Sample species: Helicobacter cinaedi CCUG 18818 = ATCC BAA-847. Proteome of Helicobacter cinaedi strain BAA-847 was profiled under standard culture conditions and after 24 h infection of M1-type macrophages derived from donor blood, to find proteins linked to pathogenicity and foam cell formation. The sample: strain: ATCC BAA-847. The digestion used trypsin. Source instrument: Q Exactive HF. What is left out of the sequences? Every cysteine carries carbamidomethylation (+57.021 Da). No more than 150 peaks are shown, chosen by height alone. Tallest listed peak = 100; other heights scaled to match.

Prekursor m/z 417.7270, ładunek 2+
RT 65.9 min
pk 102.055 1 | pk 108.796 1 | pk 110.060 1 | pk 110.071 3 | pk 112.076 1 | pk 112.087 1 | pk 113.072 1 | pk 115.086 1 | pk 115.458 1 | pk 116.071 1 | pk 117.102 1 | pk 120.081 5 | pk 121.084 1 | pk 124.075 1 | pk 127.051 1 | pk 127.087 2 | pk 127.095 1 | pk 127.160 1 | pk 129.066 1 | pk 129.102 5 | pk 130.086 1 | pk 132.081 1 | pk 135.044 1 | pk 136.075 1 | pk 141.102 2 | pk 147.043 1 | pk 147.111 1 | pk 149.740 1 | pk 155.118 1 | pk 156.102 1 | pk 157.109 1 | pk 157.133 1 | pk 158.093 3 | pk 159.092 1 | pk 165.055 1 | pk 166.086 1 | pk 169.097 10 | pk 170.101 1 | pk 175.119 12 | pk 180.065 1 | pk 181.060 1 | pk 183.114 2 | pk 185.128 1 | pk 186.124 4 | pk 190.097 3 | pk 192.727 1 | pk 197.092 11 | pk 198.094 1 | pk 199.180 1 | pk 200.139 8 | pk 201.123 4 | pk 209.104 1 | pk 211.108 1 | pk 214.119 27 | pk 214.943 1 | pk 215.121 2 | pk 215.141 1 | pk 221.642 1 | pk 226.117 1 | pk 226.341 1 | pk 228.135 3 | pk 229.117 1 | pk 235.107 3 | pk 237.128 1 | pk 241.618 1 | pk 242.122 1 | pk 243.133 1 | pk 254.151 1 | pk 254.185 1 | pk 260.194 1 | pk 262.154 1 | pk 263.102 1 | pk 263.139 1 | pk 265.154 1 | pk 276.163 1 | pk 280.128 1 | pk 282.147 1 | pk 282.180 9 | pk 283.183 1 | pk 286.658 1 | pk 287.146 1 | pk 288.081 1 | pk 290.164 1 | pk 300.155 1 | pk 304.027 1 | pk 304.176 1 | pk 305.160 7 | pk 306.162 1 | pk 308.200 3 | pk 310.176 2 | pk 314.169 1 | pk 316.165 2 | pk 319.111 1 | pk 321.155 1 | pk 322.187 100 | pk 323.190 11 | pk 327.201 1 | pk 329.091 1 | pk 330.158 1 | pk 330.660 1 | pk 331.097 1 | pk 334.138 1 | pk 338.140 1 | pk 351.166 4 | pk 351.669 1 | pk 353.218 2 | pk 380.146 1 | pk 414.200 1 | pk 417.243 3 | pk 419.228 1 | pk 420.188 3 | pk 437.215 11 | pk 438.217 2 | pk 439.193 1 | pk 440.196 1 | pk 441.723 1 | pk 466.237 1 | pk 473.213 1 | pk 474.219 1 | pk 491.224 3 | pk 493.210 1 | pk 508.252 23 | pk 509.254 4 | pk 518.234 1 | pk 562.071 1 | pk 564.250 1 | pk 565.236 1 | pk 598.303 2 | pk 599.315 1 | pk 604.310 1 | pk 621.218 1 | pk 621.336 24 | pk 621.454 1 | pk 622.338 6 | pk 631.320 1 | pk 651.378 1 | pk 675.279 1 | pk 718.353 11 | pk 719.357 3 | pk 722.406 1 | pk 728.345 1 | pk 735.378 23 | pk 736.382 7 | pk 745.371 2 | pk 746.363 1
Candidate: VNIADFR
Certainty: 99%
PTMs: none
Matched intensity: 75%
Bond coverage: 6 of 6
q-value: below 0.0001
Taxon: Helicobacter cinaedi
Neutral mass: 833.439 Da
Fragment ions:
175.119: y1
322.187: y2
437.215: y3
508.252: y4
621.336: y5
735.378: y6
214.119: b2
327.201: b3
157.109: y1-H2O
158.093: y1-NH3
304.176: y2-H2O
305.160: y2-NH3
420.188: y3-NH3
491.224: y4-NH3
604.310: y5-NH3
718.353: y6-NH3
197.092: b2-NH3
310.176: b3-NH3
186.124: a2
157.133: internal IA-CO
185.128: internal IA
200.139: internal NI-CO
228.135: internal NI
235.107: internal DF-CO
263.102: internal DF
300.155: internal IAD
334.138: internal ADF
414.200: internal NIAD
112.087: R-NH3 immonium
120.081: F immonium
121.084: F immonium 13C
198.094: b2-NH3 13C
215.121: b2 13C
306.162: y2-NH3 13C
323.190: y2 13C
438.217: y3 13C
509.254: y4 13C
622.338: y5 13C
719.357: y6-NH3 13C
736.382: y6 13C